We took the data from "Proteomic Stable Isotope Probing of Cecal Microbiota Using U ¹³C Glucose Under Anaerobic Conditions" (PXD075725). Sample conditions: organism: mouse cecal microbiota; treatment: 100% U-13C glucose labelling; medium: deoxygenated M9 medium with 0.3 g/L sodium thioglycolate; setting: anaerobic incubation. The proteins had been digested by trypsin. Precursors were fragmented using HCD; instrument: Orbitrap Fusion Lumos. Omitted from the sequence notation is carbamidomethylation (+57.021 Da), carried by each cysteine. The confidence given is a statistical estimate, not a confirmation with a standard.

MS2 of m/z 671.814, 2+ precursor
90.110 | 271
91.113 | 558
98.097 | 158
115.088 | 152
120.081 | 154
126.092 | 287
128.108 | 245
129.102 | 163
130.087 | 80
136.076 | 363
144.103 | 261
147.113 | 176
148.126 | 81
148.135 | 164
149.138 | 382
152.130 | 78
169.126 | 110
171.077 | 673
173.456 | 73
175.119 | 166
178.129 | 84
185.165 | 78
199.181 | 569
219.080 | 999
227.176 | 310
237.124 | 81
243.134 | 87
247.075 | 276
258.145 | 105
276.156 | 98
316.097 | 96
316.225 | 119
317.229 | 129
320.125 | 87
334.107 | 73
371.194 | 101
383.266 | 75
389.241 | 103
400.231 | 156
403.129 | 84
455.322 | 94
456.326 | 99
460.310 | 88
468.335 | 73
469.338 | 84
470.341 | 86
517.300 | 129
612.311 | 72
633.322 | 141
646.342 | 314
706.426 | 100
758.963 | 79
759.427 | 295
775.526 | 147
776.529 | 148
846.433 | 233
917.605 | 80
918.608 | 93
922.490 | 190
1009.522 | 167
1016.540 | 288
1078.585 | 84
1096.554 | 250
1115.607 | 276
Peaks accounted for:
147.113 y1+
276.156 y2+
389.241 y3+
517.300 y4+
646.342 y5+
759.427 y6+
922.490 y7+
1009.522 y8+
334.107 b3+
129.102 y1-H2O+
130.087 y1-NH3+
258.145 y2-H2O+
316.097 b3-H2O+
403.129 b4-H2O+
136.076 Imm-Y
Matches: {"DM(ox)ASYIEQIEK": "99%"}
Modifications: oxidation on M2; Chemical formula: C57H91N13O22S; Theoretical neutral mass: 1341.6122 Da; Order taken from the database: D1-A3
Likely also present: IIVGINVSELER/2 at m/z 671.39, with y1+ 175.119, b2+ 227.176, b4+ 383.266, y5+ 633.322, y7+ 846.433, y9+ 1016.540, y10+ 1115.607